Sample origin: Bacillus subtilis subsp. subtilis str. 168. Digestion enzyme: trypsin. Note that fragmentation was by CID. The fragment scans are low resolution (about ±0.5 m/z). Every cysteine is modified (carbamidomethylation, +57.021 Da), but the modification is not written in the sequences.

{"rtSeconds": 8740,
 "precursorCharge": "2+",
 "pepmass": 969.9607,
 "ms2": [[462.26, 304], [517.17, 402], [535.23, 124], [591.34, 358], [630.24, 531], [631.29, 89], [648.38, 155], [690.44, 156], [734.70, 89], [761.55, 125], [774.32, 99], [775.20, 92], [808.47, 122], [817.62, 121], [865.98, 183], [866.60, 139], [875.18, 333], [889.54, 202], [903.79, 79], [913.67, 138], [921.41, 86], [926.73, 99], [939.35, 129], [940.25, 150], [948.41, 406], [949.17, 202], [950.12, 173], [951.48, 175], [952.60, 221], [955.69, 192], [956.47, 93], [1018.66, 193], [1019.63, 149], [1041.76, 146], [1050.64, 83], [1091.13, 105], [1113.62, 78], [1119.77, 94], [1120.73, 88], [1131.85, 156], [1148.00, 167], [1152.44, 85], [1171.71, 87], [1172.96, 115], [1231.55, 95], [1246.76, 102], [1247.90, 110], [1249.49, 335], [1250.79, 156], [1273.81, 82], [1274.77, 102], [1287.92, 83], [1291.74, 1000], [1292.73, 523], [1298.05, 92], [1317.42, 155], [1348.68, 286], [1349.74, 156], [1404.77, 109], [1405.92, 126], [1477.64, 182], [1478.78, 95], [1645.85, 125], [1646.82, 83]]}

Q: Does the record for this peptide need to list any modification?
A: Yes. Reportable: carbamylation on the N-terminus.

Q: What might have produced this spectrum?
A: {"(carb)-FDQTICLEQAVESVEK": 0.85}

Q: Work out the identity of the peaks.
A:
- y4, 462.26
- b4-H2O, 517.17
- b4, 535.23
- y5, 591.34
- b5-H2O, 630.24
- b5, 648.38
- y6, 690.44
- y7, 761.55
- b6, 808.47
- y14^2, 817.62
- y15^2, 875.18
- y8, 889.54
- b7, 921.41
- y9, 1018.66
- y9 M+1, 1019.63
- b8, 1050.64
- y10-H2O, 1113.62
- y10, 1131.85
- b10-H2O, 1231.55
- b10, 1249.49
- y11, 1291.74
- y11 M+1, 1292.73
- b11, 1348.68
- b11 M+1, 1349.74
- y12, 1404.77
- b12, 1477.64
- b12 M+1, 1478.78
- b14-H2O, 1645.85